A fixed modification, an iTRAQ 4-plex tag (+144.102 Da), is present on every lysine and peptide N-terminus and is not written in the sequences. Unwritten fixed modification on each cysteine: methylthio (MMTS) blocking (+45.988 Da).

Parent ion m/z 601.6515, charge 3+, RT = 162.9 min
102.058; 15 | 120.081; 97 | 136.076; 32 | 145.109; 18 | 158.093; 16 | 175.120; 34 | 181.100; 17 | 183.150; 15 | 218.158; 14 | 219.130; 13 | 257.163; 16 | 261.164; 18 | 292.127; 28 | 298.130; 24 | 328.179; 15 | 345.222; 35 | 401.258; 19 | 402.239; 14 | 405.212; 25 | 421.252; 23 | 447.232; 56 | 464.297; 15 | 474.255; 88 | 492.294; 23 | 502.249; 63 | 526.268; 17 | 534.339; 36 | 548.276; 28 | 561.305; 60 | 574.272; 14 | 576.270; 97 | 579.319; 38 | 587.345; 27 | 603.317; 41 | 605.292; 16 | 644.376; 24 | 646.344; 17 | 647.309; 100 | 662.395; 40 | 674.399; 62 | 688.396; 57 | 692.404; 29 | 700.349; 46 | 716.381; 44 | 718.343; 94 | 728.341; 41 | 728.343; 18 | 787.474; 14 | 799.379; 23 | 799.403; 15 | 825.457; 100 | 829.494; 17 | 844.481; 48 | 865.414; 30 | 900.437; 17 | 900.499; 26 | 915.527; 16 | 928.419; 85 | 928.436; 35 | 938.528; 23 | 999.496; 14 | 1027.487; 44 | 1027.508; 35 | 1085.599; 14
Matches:
- TSNEAAFLYQLFVR	0.99
Chemical formula: C81[13C]3H127N20[15N]O23
Calculated monoisotopic mass: 1801.9485 Da
Cleavages seen: 10 of 13
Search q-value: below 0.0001
Residues the ladder does not order: T1-N3, F12-V13
Annotation:
175.120  y1
421.252  y3
534.339  y4
662.395  y5
825.457  y6
938.528  y7
1085.599  y8
447.232  b3
576.270  b4
647.309  b5
718.343  b6
865.414  b7
158.093  y1-NH3
257.163  y2-NH3
218.158  a1
548.276  a4
405.212  int. LYQ
120.081  Imm-F
136.076  Imm-Y
145.109  intact tag

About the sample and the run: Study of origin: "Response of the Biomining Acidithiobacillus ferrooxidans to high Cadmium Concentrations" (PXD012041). Sample: Acidithiobacillus ferrooxidans ATCC 53993. Sample details: strain: ATCC 53993; material: cells; itraq mix: control (114), adapted to 100 mM CdSO4 (115), 60 min shock in 75 mM CdSO4 (116). The protein sample was treated with trypsin for digestion. Measured on TripleTOF 5600.